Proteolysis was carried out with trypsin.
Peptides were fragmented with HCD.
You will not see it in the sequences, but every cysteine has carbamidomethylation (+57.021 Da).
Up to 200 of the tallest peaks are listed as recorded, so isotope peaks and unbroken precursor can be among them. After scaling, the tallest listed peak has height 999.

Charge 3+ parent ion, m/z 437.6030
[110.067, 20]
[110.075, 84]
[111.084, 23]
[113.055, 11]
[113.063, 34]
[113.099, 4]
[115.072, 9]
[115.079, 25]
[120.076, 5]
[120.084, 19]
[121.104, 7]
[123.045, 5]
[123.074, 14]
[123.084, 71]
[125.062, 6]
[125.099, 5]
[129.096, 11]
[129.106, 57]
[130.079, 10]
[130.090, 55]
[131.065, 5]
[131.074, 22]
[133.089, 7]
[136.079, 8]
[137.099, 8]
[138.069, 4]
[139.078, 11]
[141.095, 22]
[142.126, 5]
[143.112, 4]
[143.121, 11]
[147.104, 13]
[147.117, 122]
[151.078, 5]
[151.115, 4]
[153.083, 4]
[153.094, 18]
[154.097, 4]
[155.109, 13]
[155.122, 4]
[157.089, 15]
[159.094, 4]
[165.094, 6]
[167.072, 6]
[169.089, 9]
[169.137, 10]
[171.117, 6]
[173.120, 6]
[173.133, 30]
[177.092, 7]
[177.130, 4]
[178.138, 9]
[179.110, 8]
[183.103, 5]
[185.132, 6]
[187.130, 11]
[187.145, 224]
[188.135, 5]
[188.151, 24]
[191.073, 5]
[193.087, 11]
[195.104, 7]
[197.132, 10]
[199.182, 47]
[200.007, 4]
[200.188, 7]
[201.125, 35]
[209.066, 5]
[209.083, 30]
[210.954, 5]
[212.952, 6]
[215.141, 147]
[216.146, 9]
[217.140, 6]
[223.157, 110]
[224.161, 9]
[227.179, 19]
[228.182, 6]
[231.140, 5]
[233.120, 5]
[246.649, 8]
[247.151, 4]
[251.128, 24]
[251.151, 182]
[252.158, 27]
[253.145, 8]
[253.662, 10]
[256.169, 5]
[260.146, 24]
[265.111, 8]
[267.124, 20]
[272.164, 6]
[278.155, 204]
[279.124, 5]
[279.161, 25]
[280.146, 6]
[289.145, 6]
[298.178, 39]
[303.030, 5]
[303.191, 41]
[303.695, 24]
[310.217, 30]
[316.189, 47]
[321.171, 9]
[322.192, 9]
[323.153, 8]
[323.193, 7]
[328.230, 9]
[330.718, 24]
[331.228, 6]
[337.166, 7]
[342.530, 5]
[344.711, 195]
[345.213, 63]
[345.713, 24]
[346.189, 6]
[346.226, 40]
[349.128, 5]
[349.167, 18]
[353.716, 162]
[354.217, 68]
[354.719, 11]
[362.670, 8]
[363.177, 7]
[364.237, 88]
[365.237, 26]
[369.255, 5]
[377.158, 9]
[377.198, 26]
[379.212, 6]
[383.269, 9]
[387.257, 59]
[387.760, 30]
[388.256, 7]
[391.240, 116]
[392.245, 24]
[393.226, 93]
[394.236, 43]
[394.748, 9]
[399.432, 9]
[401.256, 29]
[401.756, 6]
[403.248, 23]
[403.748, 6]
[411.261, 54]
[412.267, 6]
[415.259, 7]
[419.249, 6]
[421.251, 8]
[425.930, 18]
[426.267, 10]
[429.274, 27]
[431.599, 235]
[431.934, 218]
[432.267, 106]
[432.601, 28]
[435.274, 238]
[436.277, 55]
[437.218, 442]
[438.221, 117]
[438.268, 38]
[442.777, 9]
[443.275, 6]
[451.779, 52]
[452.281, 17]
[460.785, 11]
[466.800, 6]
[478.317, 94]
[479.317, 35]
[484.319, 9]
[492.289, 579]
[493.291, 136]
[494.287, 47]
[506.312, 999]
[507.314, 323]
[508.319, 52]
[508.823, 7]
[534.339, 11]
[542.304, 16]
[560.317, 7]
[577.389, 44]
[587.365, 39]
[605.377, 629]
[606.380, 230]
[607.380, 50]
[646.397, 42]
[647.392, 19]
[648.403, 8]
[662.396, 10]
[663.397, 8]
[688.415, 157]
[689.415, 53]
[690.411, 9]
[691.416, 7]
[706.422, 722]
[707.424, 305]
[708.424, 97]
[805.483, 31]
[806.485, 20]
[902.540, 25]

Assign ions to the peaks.
y2 +MK	278.16
y3 +L	391.24
y4 +T	492.29
y4++	246.65
y7 +VTL	805.48
y7++	403.25
y11++	587.37
b2 +HI	251.15
b3 +I	364.24
b4 +A	435.27
b5 +A	506.31
b5++	253.66
b6 +V	605.38
b6++	303.19
b7 +T	706.42
b7++	353.72
b9++ +LT	460.79
y2-H2O	260.15
y2-NH3++	131.07
y7-H2O++	394.24
b3-H2O	346.23
b7-H2O	688.42
b7-H2O++	344.71
b8-H2O++	401.26
b9-H2O	902.54
b9-H2O++	451.78
a2	223.16
a5	478.32
prec-H2O+++	431.60
TL-CO internal	187.15
II-CO internal	199.18
VT internal	201.13
TL internal	215.14
II internal	227.18
IAA internal	256.17
AVT internal	272.16
TLT-H2O internal	298.18
TLT internal	316.19
VTLT internal	415.26
TLTL internal	429.27
Imm-H	110.08
TL-CO internal 13C	188.15
TL internal 13C	216.15
a2 13C	224.16
II internal 13C	228.18
y4++ 13C	247.15
y2 13C	279.16
b6++ 13C	303.70
b7-H2O++ 13C	345.21
b7-H2O++ 13C2	345.71
b7++ 13C	354.22
b7++ 13C2	354.72
b3 13C	365.24
y3 13C	392.25
b8-H2O++ 13C	401.76
y7++ 13C	403.75
prec-H2O+++ 13C	431.93
prec-H2O+++ 13C2	432.27
prec-H2O+++ 13C3	432.60
b4 13C	436.28
b9-H2O++ 13C	452.28
a5 13C	479.32
y4 13C	493.29
b5 13C	507.31
b5 13C2	508.32
b6 13C	606.38
b6 13C2	607.38
b7-H2O 13C	689.42
b7 13C	707.42
b7 13C2	708.42
y7 13C	806.49

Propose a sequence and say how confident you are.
{"HIIAAVTLTLMK": "99%"}

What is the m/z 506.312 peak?
That's b5 at m/z 506.312, in other words the first 5 residues (HIIAA), charge 1+.

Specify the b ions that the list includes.
b2, b3, b4, b5, b6, b7 and b9.

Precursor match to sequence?
With a calculated m/z of 437.6003, the error comes to +6.1 ppm.

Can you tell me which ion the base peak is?
m/z 506.312 is assigned as b5, that is, the first 5 residues (HIIAA), charge 1+.